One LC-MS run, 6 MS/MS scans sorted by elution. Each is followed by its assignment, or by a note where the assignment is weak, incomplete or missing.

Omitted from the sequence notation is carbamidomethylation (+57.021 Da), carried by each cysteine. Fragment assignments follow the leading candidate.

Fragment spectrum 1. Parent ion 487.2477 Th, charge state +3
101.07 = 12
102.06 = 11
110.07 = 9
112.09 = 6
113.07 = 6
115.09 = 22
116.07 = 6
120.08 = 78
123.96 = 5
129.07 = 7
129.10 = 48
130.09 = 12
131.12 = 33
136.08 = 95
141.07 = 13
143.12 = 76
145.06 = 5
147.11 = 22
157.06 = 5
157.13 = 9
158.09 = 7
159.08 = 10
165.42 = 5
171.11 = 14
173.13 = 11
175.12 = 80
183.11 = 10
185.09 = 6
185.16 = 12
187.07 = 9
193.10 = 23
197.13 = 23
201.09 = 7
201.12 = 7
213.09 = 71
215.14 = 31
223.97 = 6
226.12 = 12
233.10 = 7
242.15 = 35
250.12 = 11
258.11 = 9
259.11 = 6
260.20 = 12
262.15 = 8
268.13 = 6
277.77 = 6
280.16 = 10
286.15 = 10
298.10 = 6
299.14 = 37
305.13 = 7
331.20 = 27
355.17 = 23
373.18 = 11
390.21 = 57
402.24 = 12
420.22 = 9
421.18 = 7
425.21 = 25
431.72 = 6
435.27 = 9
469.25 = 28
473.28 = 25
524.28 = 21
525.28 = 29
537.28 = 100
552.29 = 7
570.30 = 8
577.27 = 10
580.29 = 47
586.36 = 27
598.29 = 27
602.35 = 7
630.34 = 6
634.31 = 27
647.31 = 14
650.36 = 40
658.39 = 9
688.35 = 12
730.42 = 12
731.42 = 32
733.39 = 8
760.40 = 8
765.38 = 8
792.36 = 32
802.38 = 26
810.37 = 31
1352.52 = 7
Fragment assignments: 101.07 -> imm(Q), 102.06 -> a1, 112.09 -> imm(R-NH3), 120.08 -> imm(F), 158.09 -> y1-NH3, 175.12 -> y1, 286.15 -> y2-NH3, 355.17 -> b3-H2O, 373.18 -> b3, 390.21 -> y3, 431.72 -> y7++, 469.25 -> SRPQ internal, 537.28 -> y4, 570.30 -> a5, 580.29 -> b5-H2O, 598.29 -> b5, 634.31 -> b11-H2O++, 650.36 -> y5, 765.38 -> y6, 792.36 -> b7-H2O, 810.37 -> b7
Assignment: ESRPQPDIFSQR
Certainty: 0.99
Modified residues: none
Chemical formula: C62H98N20O21
Error: -0.2 ppm
Share of listed intensity explained: 36%
Order not fixed by the main ion series: E1-R3, P4-Q5, S10-Q11

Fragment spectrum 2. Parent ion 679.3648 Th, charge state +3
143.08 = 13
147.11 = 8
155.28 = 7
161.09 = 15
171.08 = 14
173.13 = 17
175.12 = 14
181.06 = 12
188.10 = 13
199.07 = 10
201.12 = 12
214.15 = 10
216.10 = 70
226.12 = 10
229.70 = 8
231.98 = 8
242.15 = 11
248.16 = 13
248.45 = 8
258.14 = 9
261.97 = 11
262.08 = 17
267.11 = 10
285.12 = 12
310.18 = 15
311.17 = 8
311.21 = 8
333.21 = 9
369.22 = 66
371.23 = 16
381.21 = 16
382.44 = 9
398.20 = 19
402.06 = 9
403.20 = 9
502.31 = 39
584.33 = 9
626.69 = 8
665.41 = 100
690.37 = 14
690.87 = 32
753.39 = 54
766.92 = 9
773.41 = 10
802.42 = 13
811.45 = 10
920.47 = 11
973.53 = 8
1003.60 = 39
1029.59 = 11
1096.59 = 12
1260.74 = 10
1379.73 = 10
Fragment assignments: 173.13 -> SL-CO internal, 175.12 -> y1, 188.10 -> a2, 199.07 -> b2-NH3, 201.12 -> SL internal, 214.15 -> LQ-CO internal, 216.10 -> b2, 226.12 -> PGA internal, 242.15 -> LQ internal, 285.12 -> b3-H2O, 333.21 -> y6++, 369.22 -> y3, 398.20 -> b4-H2O, 502.31 -> y10++, 665.41 -> y6, 690.37 -> y14++, 802.42 -> y16-NH3++, 1003.60 -> y10, 1379.73 -> y14
Assignment: NTSLQISDSSPGAIPAKPPR
Certainty: 0.90
Modified residues: none
Chemical formula: C87H146N26O30
Error: +1.4 ppm
Share of listed intensity explained: 53%
Order not fixed by the main ion series: N1-T2, S3-I6, S7-S10, P11-I14, P15-K17

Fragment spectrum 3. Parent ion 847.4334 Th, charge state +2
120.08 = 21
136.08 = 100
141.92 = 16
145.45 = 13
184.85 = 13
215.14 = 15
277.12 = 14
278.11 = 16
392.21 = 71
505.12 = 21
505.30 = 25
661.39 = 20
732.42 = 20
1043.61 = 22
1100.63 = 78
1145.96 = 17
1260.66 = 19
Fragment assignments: 136.08 -> imm(Y), 278.11 -> YN internal, 392.21 -> y4, 505.30 -> y5, 661.39 -> y7, 732.42 -> y8, 1043.61 -> y11, 1100.63 -> y12, 1260.66 -> y13
Assignment: VGYNCGPLTAGVIGTSK
Certainty: 0.90
Modified residues: only the fixed ones
Chemical formula: C73H120N20O24S
Error: +1.0 ppm
Share of listed intensity explained: 74%
Order not fixed by the main ion series: V1-N4, P7-T9, G11-V12, G14-K17

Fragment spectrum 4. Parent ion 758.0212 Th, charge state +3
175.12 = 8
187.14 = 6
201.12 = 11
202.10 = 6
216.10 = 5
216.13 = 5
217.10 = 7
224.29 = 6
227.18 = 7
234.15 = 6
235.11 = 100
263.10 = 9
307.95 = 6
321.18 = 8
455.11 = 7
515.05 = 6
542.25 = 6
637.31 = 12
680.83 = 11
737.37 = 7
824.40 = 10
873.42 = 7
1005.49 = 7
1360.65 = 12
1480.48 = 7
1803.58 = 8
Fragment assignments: 201.12 -> SL internal, 216.10 -> GGT internal, 216.13 -> y2-H2O, 234.15 -> y2, 235.11 -> a2, 263.10 -> b2, 321.18 -> y3, 637.31 -> y12++, 680.83 -> y13++, 737.37 -> y14++, 824.40 -> y16++, 1005.49 -> y9, 1360.65 -> y13
Assignment: DFGGTFSSLSGPNFDHTLASSK
Certainty: 0.90
Modified residues: none
Chemical formula: C100H146N26O35
Error: -1.2 ppm
Share of listed intensity explained: 70%
Order not fixed by the main ion series: D1-F2, G3-F6, G11-N13, F14-A19, S21-K22

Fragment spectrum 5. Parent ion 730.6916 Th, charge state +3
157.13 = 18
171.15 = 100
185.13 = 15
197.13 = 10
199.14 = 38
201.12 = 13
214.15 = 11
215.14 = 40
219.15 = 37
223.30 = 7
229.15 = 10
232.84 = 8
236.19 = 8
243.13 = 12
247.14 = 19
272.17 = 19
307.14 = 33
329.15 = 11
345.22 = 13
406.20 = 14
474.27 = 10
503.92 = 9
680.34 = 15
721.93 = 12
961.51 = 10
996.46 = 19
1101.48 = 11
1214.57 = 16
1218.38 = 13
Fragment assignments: 171.15 -> a2, 199.14 -> b2, 307.14 -> y2, 680.34 -> y11++, 996.46 -> y17++
Assignment: VVEGSEMVHTLTICDIVCK
Certainty: 0.60

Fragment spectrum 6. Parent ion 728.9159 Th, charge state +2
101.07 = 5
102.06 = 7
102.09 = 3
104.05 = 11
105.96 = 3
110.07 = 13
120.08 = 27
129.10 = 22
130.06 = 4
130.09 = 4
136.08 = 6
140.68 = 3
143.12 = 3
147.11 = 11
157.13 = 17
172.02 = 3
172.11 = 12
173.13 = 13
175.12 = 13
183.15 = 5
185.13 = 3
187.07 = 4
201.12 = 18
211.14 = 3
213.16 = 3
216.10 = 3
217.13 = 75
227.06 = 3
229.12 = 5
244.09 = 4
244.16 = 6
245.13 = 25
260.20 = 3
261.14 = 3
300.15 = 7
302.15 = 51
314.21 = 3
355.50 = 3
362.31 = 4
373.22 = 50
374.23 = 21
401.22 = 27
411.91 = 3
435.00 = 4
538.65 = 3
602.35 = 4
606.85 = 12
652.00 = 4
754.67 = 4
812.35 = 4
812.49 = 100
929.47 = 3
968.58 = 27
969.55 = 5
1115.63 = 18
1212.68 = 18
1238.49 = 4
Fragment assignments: 104.05 -> imm(M), 120.08 -> imm(F), 129.10 -> y1-H2O, 130.09 -> y1-NH3, 147.11 -> y1, 183.15 -> LP-CO internal, 201.12 -> LD-CO internal, 211.14 -> LP internal, 217.13 -> a2, 229.12 -> LD internal, 245.13 -> b2, 260.20 -> y2, 302.15 -> PFG internal, 374.23 -> y4, 401.22 -> PFGV internal, 602.35 -> y6, 606.85 -> y12++, 812.49 -> y8, 968.58 -> b9, 1115.63 -> y11, 1212.68 -> y12
Assignment: MLPFGVPLLDGGLK
Certainty: 0.99
Modified residues: none
Chemical formula: C69H113N15O17S
Error: +0.9 ppm
Share of listed intensity explained: 67%
Order not fixed by the main ion series: M1-L2, F4-V6, P7-L8

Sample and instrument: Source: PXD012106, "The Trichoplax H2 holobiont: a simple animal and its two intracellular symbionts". In terms of species, the sample is from Trichoplax sp. H2. Metaproteomics of whole Trichoplax H2 animals hosting two intracellular bacterial symbionts. Pooled samples of 10 or 30 individuals were analysed to characterise symbiont physiology. No experimental contrast between conditions is designed. Recorded for this sample: material: whole animals. Protease for the digest: trypsin. MS2 spectra: HCD, acquired on Q Exactive.